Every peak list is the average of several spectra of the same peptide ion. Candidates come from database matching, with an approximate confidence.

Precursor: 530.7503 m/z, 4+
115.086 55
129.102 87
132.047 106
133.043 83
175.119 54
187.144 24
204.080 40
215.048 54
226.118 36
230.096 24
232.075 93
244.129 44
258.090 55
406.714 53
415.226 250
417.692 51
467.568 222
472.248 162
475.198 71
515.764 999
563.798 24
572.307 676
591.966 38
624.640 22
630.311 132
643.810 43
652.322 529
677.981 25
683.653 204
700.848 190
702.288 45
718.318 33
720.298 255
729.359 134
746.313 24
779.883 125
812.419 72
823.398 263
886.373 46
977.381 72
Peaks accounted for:
| m/z | ion |
|---|---|
| 515.764 | y9 2+ |
| 572.307 | y10 2+ |
| 652.322 | y11 2+ |
| 823.398 | y15 2+ |
| 720.298 | b7 |
| 415.226 | y7 2+ |
| 467.568 | y12 3+ |
| 683.653 | y18 3+ |
| 700.848 | y12 2+ |
| 472.248 | y8 2+ |
| 729.359 | y13 2+ |
| 630.311 | y17 3+ |
| 779.883 | y14 2+ |
| 232.075 | b2 |
| 133.043 | immonium C(cam) |
| 812.419 | y7-NH3 |
| 977.381 | b9 |
| 475.198 | b4 |
| 258.090 | int(PC(+57.02)) |
| 175.119 | y1 |
| 406.714 | y7-NH3 2+ |
| 702.288 | b7-H2O |
| 244.129 | int(DK) |
| 643.810 | y11-NH3 2+ |
| 204.080 | a2 |
| 591.966 | y16 3+ |
| 230.096 | int(PC(+57.02)-CO) |
| 563.798 | y10-NH3 2+ |
Rank 1: AC(+57.02)DKSTGPC(+57.02)ISNPC(+57.02)GLRAR, high, 99%
Chemical formula: C83H142N30O29S3 | Explained intensity: 90% | Bond coverage: 13 of 18 | Residues the ladder does not order: P13-A18

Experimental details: The sample under study is from Homo sapiens. The fragments were produced by HCD.